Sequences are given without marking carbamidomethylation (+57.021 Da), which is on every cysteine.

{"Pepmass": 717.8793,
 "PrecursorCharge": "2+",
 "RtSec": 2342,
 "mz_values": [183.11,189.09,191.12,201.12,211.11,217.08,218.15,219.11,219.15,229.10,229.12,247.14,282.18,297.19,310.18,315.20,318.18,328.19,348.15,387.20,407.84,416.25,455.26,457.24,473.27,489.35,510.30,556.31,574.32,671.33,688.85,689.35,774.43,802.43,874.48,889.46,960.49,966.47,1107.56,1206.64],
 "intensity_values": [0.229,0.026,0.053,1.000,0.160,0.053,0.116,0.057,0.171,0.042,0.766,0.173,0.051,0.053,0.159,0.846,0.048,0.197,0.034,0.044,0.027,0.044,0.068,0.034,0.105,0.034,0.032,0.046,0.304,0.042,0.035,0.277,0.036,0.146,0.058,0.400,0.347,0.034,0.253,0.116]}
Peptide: EVVFASIDTGTPAK
Estimated probability: 99%
Formula: C64H103N15O22; Calculated monoisotopic mass: 1433.7402 Da; Mass error: +2.7 ppm; Share of listed intensity explained: 86%; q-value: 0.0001; Measured neutral mass: 1433.744 Da
Fragment ions: 189.09 internal-DT-28, 191.12 internal-FA-28, 201.12 a2, 211.11 b2-18, 217.08 internal-DT, 218.15 y2, 219.11 internal-FA, 219.15 internal-VF-28, 229.12 b2, 247.14 internal-VF, 297.19 y3-18, 310.18 b3-18, 315.20 y3, 318.18 internal-VFA, 328.19 b3, 416.25 y4, 455.26 y5-18, 457.24 b4-18, 473.27 y5, 556.31 y6-18, 574.32 y6, 689.35 y7, 802.43 y8, 889.46 y9, 960.49 y10, 1206.64 y12

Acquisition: The sample: organism: Escherichia coli prey with Bdellovibrio bacteriovorus predator; strain: B. bacteriovorus HD100 Δbd0875 on E. coli S17-1; material: empty bdelloplasts enriched by Percoll gradient; genotype: predator deletion of bd0875 (MIDAS adhesin). The protease used was trypsin. Which instrument and fragmentation? Q Exactive and HCD.